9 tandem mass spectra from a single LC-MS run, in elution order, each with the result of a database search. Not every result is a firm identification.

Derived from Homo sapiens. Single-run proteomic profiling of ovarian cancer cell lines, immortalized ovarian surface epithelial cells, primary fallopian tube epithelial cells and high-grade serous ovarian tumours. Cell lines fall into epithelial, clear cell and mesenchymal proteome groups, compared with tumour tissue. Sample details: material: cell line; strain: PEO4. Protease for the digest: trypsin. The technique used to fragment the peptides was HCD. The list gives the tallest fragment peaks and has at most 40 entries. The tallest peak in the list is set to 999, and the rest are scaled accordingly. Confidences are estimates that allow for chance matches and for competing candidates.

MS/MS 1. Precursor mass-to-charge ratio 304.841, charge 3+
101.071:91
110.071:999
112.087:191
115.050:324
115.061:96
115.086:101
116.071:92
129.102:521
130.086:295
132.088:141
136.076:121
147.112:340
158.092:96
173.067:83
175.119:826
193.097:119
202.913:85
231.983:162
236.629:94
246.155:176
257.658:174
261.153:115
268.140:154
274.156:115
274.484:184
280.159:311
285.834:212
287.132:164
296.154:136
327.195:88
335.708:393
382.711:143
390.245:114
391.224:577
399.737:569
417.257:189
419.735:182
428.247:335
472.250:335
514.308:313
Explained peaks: 175.119 y1+, 417.257 y4+, 514.308 y5+, 257.658 y5++, 335.708 y6++, 399.737 y7++, 428.247 y8++, 285.834 y8+++, 115.050 b2+, 158.092 y1-NH3+, 327.195 y6-NH3++, 391.224 y7-NH3++, 419.735 y8-NH3++, 268.140 b6-H2O++, 101.071 imm(Q), 112.087 imm(R-NH3)
Leading candidate: GGQRPGGKR (almost certain, 99%)

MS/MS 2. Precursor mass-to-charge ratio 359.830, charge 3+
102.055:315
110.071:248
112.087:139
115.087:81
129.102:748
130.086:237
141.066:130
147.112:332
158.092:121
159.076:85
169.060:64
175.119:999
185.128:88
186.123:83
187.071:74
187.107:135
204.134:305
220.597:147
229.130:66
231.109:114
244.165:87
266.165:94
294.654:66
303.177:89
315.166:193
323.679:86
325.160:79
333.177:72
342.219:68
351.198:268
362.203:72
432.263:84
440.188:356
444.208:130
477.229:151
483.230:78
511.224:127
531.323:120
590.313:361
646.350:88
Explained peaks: 147.112 y1+, 204.134 y2+, 333.177 y3+, 187.071 b2+, 129.102 y1-H2O+, 130.086 y1-NH3+, 186.123 y2-H2O+, 187.107 y2-NH3+, 315.166 y3-H2O+, 444.208 y4-H2O+, 169.060 b2-H2O+, 440.188 b4-H2O+, 220.597 b4-H2O++, 511.224 b5-H2O+, 102.055 a1+, 159.076 a2+, 112.087 imm(R-NH3)
Leading candidate: EGDRASEEGK (highly likely, 90%)

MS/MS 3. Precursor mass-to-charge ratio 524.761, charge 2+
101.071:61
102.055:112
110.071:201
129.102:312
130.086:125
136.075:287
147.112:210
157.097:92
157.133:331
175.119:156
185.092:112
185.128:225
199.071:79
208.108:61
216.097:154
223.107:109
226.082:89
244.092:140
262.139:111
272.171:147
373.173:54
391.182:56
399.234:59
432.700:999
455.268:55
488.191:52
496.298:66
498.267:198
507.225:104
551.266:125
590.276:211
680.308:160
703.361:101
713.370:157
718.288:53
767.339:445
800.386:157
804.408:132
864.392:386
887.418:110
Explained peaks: 147.112 y1+, 262.139 y2+, 551.266 y5+, 680.308 y6+, 767.339 y7+, 864.392 y8+, 432.700 y8++, 185.128 b2+, 129.102 y1-H2O+, 130.086 y1-NH3+, 157.133 a2+, 157.097 internal PS-CO, 185.092 internal PS, 102.055 imm(E)
Leading candidate: IAPSESTTDK (almost certain, 99%)

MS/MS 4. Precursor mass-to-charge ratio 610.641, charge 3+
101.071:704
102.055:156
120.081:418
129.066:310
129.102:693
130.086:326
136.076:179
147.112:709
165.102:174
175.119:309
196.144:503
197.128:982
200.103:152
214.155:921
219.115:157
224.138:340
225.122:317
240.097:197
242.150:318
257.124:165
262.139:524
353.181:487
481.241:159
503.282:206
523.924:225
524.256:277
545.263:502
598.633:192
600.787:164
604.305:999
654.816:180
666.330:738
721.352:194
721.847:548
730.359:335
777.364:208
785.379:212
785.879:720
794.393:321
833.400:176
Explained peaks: 147.112 y1+, 262.139 y2+, 503.282 y4+, 545.263 y9++, 666.330 y11++, 730.359 y12++, 794.393 y13++, 242.150 b2+, 129.102 y1-H2O+, 130.086 y1-NH3+, 600.787 y10-H2O++, 721.352 y12-H2O++, 721.847 y12-NH3++, 785.379 y13-H2O++, 785.879 y13-NH3++, 224.138 b2-H2O+, 225.122 b2-NH3+, 353.181 b3-NH3+, 481.241 b4-NH3+, 654.816 b11-H2O++, 833.400 b14-NH3++, 101.071 a1+, 214.155 a2+, 604.305 prec-H2O+++, 257.124 internal QQ, 102.055 imm(E)
Leading candidate: QIQQLESNNRDLQDK selected as M+1 (highly likely, 90%)

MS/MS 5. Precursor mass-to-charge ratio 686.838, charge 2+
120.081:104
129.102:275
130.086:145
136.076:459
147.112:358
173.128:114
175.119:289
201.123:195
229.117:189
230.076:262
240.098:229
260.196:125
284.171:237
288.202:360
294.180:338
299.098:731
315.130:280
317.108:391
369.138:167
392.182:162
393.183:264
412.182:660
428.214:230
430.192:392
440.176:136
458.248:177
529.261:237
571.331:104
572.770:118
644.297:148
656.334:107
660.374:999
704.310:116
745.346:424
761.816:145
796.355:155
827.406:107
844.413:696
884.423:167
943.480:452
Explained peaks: 147.112 y1+, 284.171 y2+, 644.297 y6+, 745.346 y7+, 844.413 y8+, 943.480 y9+, 230.076 b2+, 317.108 b3+, 430.192 b4+, 529.261 b5+, 129.102 y1-H2O+, 130.086 y1-NH3+, 299.098 b3-H2O+, 412.182 b4-H2O+, 173.128 internal SL-CO, 201.123 internal SL
Leading candidate: [Carbamyl]-DASLVVTTSGDHK (almost certain, 99%)

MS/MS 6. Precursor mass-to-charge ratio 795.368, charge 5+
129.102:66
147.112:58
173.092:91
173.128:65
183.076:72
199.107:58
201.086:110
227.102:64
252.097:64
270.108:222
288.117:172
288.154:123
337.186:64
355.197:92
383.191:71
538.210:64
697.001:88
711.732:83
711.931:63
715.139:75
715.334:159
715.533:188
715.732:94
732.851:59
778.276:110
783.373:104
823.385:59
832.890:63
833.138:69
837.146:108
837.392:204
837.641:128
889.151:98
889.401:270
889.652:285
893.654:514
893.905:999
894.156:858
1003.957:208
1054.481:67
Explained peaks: 147.112 y1+, 1003.957 y18++, 1054.481 y19++, 201.086 b2+, 288.117 b3+, 129.102 y1-H2O+, 183.076 b2-H2O+, 270.108 b3-H2O+, 383.191 b4-H2O+, 173.092 a2+
Leading candidate: EASLPEGPGQQ[Deamidated]GHTPQLHTPSSSQEREQTPSEAMSQK (less likely, 20%) or EASLPEGPGQ[Deamidated]QGHTPQLHTPSSSQEREQTPSEAMSQK (less likely, 20%) or EASLPEGPGQQGHTPQ[Deamidated]LHTPSSSQEREQTPSEAMSQK (less likely, 20%) or anything else (about even, 40%)

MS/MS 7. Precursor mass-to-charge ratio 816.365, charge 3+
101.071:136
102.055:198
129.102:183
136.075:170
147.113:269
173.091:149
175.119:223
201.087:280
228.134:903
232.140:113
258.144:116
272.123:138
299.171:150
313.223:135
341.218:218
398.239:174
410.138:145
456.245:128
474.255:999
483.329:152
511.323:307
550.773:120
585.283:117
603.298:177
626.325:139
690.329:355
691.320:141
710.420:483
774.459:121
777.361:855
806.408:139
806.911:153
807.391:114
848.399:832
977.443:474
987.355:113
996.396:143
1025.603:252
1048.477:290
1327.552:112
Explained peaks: 147.113 y1+, 474.255 y4+, 603.298 y5+, 690.329 y6+, 777.361 y7+, 848.399 y8+, 977.443 y9+, 1048.477 y10+, 228.134 b3+, 341.218 b4+, 398.239 b5+, 511.323 b6+, 129.102 y1-H2O+, 258.144 y2-H2O+, 456.245 y4-H2O+, 585.283 y5-H2O+, 101.071 a2+, 313.223 a4+, 483.329 a6+, 173.091 internal AE-CO, 201.087 internal AE, 272.123 internal AAE, 299.171 internal GLQ, 102.055 imm(E)
Leading candidate: GAVLGLQDGGDNDDAAEASSEPTEK selected as M+1 (highly likely, 90%)

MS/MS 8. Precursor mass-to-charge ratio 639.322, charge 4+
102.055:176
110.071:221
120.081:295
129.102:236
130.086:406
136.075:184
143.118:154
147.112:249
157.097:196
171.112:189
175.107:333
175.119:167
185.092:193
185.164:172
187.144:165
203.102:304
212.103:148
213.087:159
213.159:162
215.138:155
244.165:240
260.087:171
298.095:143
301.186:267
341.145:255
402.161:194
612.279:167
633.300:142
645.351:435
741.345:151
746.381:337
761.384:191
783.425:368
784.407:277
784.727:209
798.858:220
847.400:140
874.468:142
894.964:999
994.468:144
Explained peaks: 175.119 y1+, 645.351 y12++, 894.964 y17++, 746.381 y21+++, 203.102 b2+, 185.092 b2-H2O+, 175.107 a2+, 102.055 imm(E), 110.071 imm(H), 120.081 imm(F)
Leading candidate: TTNPDVHPTEATPSSTFTGIRPAR selected as M+1 (about even, 60%) or anything else (about even, 40%)

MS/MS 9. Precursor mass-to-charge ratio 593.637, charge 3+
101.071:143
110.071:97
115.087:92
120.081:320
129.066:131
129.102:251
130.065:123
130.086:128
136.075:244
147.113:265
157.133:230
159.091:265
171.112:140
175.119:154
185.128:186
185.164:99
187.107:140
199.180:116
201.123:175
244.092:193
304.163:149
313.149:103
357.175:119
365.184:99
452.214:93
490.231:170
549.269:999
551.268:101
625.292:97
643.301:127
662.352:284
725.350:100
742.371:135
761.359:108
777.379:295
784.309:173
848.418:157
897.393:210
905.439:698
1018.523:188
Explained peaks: 147.113 y1+, 365.184 y3+, 452.214 y4+, 549.269 y5+, 662.352 y6+, 777.379 y7+, 848.418 y8+, 905.439 y9+, 1018.523 y10+, 185.128 b2+, 129.102 y1-H2O+, 130.086 y1-NH3+, 643.301 b7-H2O+, 742.371 b8-H2O+, 157.133 a2+, 101.071 internal GA-CO, 129.066 internal GA, 171.112 internal LG, 187.107 internal SV, 244.092 internal GAD, 357.175 internal LGAD
Leading candidate: LASTNSSVLGADLPSSMK selected as M+1 (highly likely, 90%)